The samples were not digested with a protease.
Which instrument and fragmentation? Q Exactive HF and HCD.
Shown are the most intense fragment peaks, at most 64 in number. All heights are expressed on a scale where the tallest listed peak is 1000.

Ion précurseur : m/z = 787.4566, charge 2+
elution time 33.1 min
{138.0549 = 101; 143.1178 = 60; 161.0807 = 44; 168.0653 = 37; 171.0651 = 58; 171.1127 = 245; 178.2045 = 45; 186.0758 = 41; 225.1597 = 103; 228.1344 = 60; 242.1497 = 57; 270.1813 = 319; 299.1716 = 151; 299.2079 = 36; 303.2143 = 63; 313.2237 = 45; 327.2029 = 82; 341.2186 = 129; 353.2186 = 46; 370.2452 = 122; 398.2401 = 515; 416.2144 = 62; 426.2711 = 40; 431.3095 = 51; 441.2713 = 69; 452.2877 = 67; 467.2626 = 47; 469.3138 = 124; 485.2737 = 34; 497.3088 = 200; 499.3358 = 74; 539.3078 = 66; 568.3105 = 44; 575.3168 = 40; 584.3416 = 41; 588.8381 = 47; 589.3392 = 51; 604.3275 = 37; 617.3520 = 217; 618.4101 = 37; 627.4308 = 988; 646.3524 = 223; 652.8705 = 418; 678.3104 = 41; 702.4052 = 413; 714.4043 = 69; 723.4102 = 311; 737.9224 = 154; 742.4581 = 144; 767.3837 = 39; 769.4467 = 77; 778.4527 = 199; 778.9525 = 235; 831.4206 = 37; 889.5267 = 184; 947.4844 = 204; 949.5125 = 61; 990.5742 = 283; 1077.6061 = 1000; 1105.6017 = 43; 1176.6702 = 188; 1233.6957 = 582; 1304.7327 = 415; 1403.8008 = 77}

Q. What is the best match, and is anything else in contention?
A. VAVAGVSTFDPVKRK (confidence 0.99)

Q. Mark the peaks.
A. y(2) 303.2143 | y(3) 431.3095 | y(5) 627.4308 | y(6) 742.4581 | y(7) 889.5267 | y(8) 990.5742 | y(9) 1077.6061 | y(9)^2 539.3078 | y(10) 1176.6702 | y(10)^2 588.8381 | y(11) 1233.6957 | y(11)^2 617.3520 | y(12) 1304.7327 | y(12)^2 652.8705 | y(13) 1403.8008 | y(13)^2 702.4052 | y(14)^2 737.9224 | b(2) 171.1127 | b(3) 270.1813 | b(4) 341.2186 | b(5) 398.2401 | b(6) 497.3088 | b(7) 584.3416 | b(10) 947.4844 | b(14)^2 714.4043 | a(2) 143.1178 | a(4) 313.2237 | a(5) 370.2452 | a(6) 469.3138 | parent-H2O^2 778.4527 | int VAG 228.1344 | int AVA 242.1497 | int AVAG 299.1716 | int VAGV 327.2029 | y(10)^2 iso1 589.3392 | parent-H2O^2 iso1 778.9525

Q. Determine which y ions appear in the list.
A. y2, y3, y5, y6, y7, y8, y9, y10, y11, y12, y13 and y14.

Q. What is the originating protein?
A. Ultraviolet-B-repressible protein (LOC112284044, A0A7I4EAW8), residues 114 to 128; the same sequence is also encoded elsewhere (other genes: 2).

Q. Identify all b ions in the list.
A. b2, b3, b4, b5, b6, b7, b10 and b14.